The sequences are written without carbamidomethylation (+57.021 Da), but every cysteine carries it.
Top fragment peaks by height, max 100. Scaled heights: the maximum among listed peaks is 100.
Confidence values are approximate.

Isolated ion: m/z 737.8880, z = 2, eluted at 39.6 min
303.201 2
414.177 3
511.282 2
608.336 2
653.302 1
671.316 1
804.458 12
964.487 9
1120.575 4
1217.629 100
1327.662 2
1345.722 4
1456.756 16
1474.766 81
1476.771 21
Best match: EKPGVCPVSFAGVK - 99%
Modifications: only the fixed ones | Chemical formula: C66H107N17O19S | Calculated mass: 1473.7650 Da | Error: -2.4 ppm | Intensity explained: 85% | Order taken from the database: G4-V5, P7-V8, S9-A11, G12-K14
Interpreted peaks: 303.201 [y3] | 608.336 [y6] | 804.458 [y8] | 964.487 [y9] | 1120.575 [y11] | 1217.629 [y12] | 1345.722 [y13] | 511.282 [b5] | 671.316 [b6] | 653.302 [b6-H2O] | 1474.766 [p] | 414.177 [internal PGVC]

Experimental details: The digestion used trypsin. Spectrometer: timsTOF Pro.